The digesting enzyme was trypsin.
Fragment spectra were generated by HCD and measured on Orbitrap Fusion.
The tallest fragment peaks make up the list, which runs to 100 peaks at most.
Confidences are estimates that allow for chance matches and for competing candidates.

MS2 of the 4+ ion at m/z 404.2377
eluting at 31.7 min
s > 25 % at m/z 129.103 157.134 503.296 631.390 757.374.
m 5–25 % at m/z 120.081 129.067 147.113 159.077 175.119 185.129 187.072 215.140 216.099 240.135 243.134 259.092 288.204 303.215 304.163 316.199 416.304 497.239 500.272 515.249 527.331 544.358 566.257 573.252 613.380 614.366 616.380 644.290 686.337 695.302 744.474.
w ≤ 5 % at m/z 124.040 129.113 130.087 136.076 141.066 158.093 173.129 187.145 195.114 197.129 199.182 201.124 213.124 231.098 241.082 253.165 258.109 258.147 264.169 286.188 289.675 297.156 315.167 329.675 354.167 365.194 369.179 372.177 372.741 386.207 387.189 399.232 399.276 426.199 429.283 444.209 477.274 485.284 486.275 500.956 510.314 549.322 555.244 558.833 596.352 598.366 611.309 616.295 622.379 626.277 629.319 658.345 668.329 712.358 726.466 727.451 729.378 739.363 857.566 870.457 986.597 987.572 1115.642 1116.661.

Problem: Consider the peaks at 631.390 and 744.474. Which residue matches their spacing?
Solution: The interval measures 113.084 and matches leucine or isoleucine (L/I), residue mass 113.084.

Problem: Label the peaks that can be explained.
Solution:
y1 +K	147.11
y2 +R	303.22
y4 +QI	544.36
y5 +S	631.39
y5^2	316.20
y6 +L	744.47
y6^2	372.74
y7 +L	857.57
y7^2	429.28
y8 +E	986.60
y9 +E	1115.64
y10^2 +K	622.38
y12^3 +GE	477.27
y13^3 +A	500.96
b2 +LA	185.13
b7	757.37
b8 +L	870.46
y1-H2O	129.10
y1-NH3	130.09
y2-NH3	286.19
y3-NH3	399.28
y4-NH3	527.33
y4-NH3^2	264.17
y5-H2O	613.38
y5-NH3	614.37
y6-H2O	726.47
y6-NH3	727.45
y9-H2O^2	549.32
b6-NH3	611.31
b7-H2O	739.36
a2	157.13
a7	729.38
int AG	129.07
int GE-CO	159.08
int LS-CO	173.13
int GE	187.07
int LS	201.12
int EL-CO	215.14
int SQ	216.10
int EE-CO	231.10
int EK-H2O	240.14
int EE-H2O	241.08
int EL	243.13
int AGE	258.11
int EK	258.15
int EE	259.09
int GEK-H2O	297.16
int GEK	315.17
int EEL-H2O	354.17
int EKE-H2O	369.18
int EEL	372.18
int AGEK	386.21
int EKE	387.19
int GEKE	444.21
int SQIR	485.28
int KEEL	500.27
imm R	129.11

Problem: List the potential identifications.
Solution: LAGEKEELLSQIRK
Posterior probability: 0.99
Close rivals: nothing close